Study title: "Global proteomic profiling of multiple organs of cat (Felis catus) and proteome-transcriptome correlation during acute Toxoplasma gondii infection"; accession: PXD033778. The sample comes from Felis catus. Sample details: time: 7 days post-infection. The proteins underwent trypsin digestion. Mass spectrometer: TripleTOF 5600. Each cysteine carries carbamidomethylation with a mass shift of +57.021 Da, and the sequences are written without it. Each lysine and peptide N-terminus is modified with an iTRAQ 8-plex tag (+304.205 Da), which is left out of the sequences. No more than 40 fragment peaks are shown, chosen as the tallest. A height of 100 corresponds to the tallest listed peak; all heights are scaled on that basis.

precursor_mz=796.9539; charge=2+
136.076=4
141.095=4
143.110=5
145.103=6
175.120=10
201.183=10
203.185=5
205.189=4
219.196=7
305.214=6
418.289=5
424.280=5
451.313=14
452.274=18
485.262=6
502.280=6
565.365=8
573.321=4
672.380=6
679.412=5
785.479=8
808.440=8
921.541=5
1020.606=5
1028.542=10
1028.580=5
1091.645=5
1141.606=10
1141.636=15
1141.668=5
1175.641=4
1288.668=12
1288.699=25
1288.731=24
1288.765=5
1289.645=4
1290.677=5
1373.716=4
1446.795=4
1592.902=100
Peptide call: FLNEIVAPVMR
Estimated probability: 0.99
PTMs: only the fixed ones; Molecular formula: C66[13C]7H121N18[15N]O18S; Calculated mass: 1591.9063 Da; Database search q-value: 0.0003; Protein match: Prenylcysteine oxidase 1 (PCYOX1, A0ABI7X930); Position in protein: 261-271
Peak identities:
- 175.120: y1
- 305.214: intact tag
- 424.280: a1
- 452.274: b1
- 485.262: y4-NH3
- 502.280: y4
- 565.365: b2
- 573.321: y5
- 672.380: y6
- 679.412: b3
- 785.479: y7
- 808.440: b4
- 921.541: b5
- 1020.606: b6
- 1028.542: y9
- 1091.645: b7
- 1141.636: y10